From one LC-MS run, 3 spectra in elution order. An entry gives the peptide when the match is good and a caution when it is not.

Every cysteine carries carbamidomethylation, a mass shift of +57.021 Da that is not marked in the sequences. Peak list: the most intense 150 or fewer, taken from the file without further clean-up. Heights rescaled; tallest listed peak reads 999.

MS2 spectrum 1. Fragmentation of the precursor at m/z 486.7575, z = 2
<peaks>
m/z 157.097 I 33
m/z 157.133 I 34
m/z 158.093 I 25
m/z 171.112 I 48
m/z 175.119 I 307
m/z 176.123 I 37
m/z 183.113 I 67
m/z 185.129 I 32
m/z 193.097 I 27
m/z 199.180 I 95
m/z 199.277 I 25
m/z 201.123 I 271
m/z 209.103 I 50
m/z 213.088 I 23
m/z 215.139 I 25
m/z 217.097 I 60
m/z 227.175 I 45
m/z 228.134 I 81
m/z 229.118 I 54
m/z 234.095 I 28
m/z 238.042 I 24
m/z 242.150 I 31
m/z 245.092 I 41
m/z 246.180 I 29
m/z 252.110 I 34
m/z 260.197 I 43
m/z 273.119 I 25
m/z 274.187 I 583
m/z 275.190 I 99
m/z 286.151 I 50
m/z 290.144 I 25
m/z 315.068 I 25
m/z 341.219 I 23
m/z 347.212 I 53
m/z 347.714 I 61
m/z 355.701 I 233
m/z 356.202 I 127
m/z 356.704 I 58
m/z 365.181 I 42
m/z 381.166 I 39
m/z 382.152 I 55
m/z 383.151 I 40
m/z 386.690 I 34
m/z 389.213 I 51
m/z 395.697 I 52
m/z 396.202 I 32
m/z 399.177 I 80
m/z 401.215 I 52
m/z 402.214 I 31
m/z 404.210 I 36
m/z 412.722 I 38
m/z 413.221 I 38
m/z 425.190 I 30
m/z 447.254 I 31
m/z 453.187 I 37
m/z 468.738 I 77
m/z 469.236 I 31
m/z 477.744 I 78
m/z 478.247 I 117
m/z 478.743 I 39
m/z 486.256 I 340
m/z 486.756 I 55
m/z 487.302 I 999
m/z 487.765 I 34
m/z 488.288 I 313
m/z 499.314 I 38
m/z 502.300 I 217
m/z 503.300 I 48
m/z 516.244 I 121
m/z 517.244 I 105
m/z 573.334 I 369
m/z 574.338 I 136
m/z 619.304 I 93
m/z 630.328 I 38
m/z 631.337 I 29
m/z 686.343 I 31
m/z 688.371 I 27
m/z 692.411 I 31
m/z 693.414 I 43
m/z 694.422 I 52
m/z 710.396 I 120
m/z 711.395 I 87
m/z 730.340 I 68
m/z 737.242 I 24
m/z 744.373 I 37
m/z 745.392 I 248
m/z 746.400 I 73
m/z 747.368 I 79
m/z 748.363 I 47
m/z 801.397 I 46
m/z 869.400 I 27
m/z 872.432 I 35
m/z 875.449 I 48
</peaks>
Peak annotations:
m/z 158.093: y1-NH3
m/z 175.119: y1
m/z 176.123: y1 M+1
m/z 245.092: b2-NH3
m/z 273.119: y2-NH3
m/z 290.144: y2
m/z 355.701: y6++
m/z 356.202: y6++ M+1
m/z 356.704: y6++ M+2
m/z 381.166: b3-H2O
m/z 382.152: b3-NH3
m/z 389.213: y3
m/z 399.177: b3
m/z 404.210: y7-NH3++
m/z 412.722: y7++
m/z 413.221: y7++ M+1
m/z 453.187: b4-NH3
m/z 477.744: p-NH3++
m/z 478.247: p-NH3++ M+1
m/z 486.256: p++
m/z 486.756: p++ M+1
m/z 502.300: y4
m/z 503.300: y4 M+1
m/z 573.334: y5
m/z 574.338: y5 M+1
m/z 710.396: y6
m/z 711.395: y6 M+1
Best match: FNHALVDR as its M+1 isotope 99%
Modified residues: none
Explained intensity: 35%

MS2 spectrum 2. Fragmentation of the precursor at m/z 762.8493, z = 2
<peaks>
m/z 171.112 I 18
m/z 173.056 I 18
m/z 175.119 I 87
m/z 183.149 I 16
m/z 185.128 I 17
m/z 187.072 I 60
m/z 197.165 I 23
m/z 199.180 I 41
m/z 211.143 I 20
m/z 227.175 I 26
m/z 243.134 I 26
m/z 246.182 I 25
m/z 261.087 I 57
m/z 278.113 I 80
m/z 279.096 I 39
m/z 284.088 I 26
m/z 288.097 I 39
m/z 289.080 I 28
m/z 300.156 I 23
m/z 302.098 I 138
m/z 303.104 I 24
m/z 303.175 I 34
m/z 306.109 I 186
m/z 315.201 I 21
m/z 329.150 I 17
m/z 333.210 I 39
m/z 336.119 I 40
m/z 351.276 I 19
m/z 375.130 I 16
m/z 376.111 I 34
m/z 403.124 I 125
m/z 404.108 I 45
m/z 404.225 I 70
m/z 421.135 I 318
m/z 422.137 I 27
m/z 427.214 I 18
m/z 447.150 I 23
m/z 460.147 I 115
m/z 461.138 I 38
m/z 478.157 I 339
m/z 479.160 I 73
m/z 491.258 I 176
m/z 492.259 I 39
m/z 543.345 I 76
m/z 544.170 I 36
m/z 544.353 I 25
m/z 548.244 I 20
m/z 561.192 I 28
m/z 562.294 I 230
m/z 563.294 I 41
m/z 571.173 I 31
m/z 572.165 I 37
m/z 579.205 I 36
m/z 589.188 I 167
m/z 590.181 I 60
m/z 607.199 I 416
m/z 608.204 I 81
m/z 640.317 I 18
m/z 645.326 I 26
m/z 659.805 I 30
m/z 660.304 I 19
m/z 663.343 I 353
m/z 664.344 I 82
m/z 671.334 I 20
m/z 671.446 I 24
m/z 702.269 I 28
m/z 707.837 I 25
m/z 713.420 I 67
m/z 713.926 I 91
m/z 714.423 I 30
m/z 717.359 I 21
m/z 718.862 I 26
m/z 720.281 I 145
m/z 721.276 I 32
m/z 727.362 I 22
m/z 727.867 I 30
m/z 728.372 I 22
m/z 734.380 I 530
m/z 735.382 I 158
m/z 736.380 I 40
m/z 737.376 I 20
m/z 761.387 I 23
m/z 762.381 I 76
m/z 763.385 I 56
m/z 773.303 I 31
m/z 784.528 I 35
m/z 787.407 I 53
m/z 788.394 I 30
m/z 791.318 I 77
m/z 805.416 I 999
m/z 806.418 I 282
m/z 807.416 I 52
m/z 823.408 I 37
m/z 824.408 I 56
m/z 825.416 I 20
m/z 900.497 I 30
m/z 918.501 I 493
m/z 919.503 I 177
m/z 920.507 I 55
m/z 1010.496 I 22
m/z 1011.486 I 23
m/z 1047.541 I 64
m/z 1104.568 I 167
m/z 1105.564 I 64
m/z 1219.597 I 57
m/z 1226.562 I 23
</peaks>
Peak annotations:
m/z 173.056: int. DG
m/z 175.119: y1
m/z 185.128: int. IA
m/z 187.072: int. GE
m/z 243.134: int. EI
m/z 278.113: a2
m/z 279.096: int. YD
m/z 284.088: int. DGE-H2O
m/z 288.097: b2-H2O
m/z 289.080: b2-NH3
m/z 300.156: int. GEI
m/z 302.098: int. DGE
m/z 303.104: int. DGE M+1
m/z 303.175: y2
m/z 306.109: b2
m/z 336.119: int. YDG
m/z 403.124: b3-H2O
m/z 404.108: b3-NH3
m/z 404.225: y3
m/z 421.135: b3
m/z 422.137: b3 M+1
m/z 460.147: b4-H2O
m/z 478.157: b4
m/z 479.160: b4 M+1
m/z 491.258: y4
m/z 492.259: y4 M+1
m/z 562.294: y5
m/z 563.294: y5 M+1
m/z 579.205: a5
m/z 589.188: b5-H2O
m/z 607.199: b5
m/z 608.204: b5 M+1
m/z 645.326: y6-H2O
m/z 663.343: y6
m/z 664.344: y6 M+1
m/z 702.269: b6-H2O
m/z 717.359: y7-NH3
m/z 720.281: b6
m/z 734.380: y7
m/z 735.382: y7 M+1
m/z 736.380: y7 M+2
m/z 773.303: b7-H2O
m/z 787.407: y8-H2O
m/z 788.394: y8-NH3
m/z 791.318: b7
m/z 805.416: y8
m/z 806.418: y8 M+1
m/z 807.416: y8 M+2
m/z 900.497: y9-H2O
m/z 918.501: y9
m/z 919.503: y9 M+1
m/z 920.507: y9 M+2
m/z 1047.541: y10
m/z 1104.568: y11
m/z 1105.564: y11 M+1
m/z 1219.597: y12
Best match: [Formyl]-NYDGEIAATASTQR 75%

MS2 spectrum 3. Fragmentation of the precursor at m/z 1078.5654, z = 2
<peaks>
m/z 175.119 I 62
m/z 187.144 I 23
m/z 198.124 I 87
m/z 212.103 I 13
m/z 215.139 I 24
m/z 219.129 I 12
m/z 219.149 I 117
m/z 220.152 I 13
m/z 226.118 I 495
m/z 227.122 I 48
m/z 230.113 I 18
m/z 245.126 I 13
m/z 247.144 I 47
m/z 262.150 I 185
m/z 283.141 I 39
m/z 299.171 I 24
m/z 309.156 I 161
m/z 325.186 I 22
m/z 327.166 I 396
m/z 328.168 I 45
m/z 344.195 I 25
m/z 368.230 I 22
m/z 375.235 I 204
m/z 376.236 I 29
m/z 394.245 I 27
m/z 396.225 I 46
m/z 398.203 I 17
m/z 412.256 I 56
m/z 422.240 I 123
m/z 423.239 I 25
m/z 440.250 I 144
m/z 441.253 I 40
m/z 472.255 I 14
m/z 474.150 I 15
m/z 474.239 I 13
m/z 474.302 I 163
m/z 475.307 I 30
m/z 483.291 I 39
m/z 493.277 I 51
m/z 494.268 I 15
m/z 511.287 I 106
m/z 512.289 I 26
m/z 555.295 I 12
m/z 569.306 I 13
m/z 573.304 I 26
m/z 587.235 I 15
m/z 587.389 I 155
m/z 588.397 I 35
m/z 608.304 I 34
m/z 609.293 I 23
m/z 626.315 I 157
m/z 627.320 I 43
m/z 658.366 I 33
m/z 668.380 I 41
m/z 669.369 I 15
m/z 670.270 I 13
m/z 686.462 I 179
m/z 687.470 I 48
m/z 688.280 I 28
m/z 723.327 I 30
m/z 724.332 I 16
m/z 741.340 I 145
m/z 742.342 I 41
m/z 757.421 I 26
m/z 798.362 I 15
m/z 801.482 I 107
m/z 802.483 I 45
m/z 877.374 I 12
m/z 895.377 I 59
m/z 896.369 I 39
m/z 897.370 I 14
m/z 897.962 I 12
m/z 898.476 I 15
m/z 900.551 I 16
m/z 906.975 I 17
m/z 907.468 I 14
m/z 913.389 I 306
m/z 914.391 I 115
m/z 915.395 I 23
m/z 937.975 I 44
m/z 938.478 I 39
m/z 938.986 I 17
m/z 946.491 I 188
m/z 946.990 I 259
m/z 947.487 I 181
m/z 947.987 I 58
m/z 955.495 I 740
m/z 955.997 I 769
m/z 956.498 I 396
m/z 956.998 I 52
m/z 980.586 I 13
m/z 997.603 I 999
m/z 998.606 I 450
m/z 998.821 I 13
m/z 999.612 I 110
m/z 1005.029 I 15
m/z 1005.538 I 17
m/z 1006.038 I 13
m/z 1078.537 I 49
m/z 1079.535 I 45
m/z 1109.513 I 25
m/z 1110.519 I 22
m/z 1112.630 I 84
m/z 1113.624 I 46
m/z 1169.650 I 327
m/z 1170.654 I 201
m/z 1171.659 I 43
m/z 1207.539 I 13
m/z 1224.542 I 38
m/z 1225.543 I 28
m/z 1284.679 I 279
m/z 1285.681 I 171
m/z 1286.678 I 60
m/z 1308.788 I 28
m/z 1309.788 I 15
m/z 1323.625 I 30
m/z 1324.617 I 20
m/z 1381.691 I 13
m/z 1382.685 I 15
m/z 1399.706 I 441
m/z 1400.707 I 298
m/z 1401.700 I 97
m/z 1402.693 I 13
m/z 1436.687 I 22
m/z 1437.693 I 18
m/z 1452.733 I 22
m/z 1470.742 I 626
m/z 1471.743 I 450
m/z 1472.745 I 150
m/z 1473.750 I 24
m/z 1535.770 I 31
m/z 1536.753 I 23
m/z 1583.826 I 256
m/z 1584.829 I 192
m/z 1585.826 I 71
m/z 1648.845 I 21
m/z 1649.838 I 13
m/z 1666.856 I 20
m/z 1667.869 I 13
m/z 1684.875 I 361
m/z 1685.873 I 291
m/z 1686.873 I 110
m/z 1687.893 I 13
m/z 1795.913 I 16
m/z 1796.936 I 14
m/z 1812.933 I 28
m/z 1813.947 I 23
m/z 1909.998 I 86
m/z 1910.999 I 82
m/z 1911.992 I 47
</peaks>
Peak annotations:
m/z 175.119: y1
m/z 187.144: int. TL-CO
m/z 198.124: int. PQ-CO
m/z 212.103: int. QT-H2O
m/z 215.139: int. TL
m/z 219.149: a2
m/z 220.152: a2 M+1
m/z 226.118: int. PQ
m/z 227.122: int. PQ M+1
m/z 230.113: int. QT
m/z 245.126: y2-NH3
m/z 247.144: b2
m/z 262.150: y2
m/z 309.156: int. PQT-H2O
m/z 325.186: int. VPQ
m/z 327.166: int. PQT
m/z 328.168: int. PQT M+1
m/z 344.195: b3
m/z 375.235: y3
m/z 376.236: y3 M+1
m/z 440.250: int. PQTL
m/z 441.253: int. PQTL M+1
m/z 472.255: b4
m/z 474.302: y4
m/z 475.307: y4 M+1
m/z 511.287: int. PQTLA
m/z 512.289: int. PQTLA M+1
m/z 555.295: b5-H2O
m/z 573.304: b5
m/z 587.389: y5
m/z 588.397: y5 M+1
m/z 626.315: int. PQTLAD
m/z 627.320: int. PQTLAD M+1
m/z 668.380: b6-H2O
m/z 757.421: b7
m/z 801.482: y7
m/z 802.483: y7 M+1
m/z 897.962: y17-H2O++
m/z 900.551: y8
m/z 906.975: y17++
m/z 946.491: y18-H2O++
m/z 946.990: y18-NH3++
m/z 947.487: y18-NH3++ M+1
m/z 947.987: y18-NH3++ M+2
m/z 955.495: y18++
m/z 955.997: y18++ M+1
m/z 956.498: y18++ M+2
m/z 956.998: y18++ M+3
m/z 997.603: y9
m/z 998.606: y9 M+1
m/z 999.612: y9 M+2
m/z 1005.029: y19++
m/z 1005.538: y19++ M+1
m/z 1006.038: y19++ M+2
m/z 1112.630: y10
m/z 1113.624: y10 M+1
m/z 1169.650: y11
m/z 1170.654: y11 M+1
m/z 1171.659: y11 M+2
m/z 1284.679: y12
m/z 1285.681: y12 M+1
m/z 1286.678: y12 M+2
m/z 1381.691: y13-H2O
m/z 1382.685: y13-NH3
m/z 1399.706: y13
m/z 1400.707: y13 M+1
m/z 1401.700: y13 M+2
m/z 1402.693: y13 M+3
m/z 1452.733: y14-H2O
m/z 1470.742: y14
m/z 1471.743: y14 M+1
m/z 1472.745: y14 M+2
m/z 1473.750: y14 M+3
m/z 1583.826: y15
m/z 1584.829: y15 M+1
m/z 1585.826: y15 M+2
m/z 1666.856: y16-H2O
m/z 1667.869: y16-H2O M+1
m/z 1684.875: y16
m/z 1685.873: y16 M+1
m/z 1686.873: y16 M+2
m/z 1795.913: y17-NH3
m/z 1812.933: y17
m/z 1813.947: y17 M+1
m/z 1909.998: y18
m/z 1910.999: y18 M+1
m/z 1911.992: y18 M+2
Best match: FVPQTLADDGDPVDVLVISR 99%
Modified residues: none
Explained intensity: 84%

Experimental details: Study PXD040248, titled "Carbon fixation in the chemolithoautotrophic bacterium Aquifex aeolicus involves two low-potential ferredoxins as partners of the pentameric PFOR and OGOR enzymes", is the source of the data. Source species: Aquifex aeolicus. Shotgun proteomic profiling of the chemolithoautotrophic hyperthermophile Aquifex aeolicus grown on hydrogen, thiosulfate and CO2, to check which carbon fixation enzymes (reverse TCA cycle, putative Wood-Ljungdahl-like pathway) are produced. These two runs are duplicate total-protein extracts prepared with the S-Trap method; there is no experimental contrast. The digestion used trypsin. These are HCD spectra acquired on Q Exactive.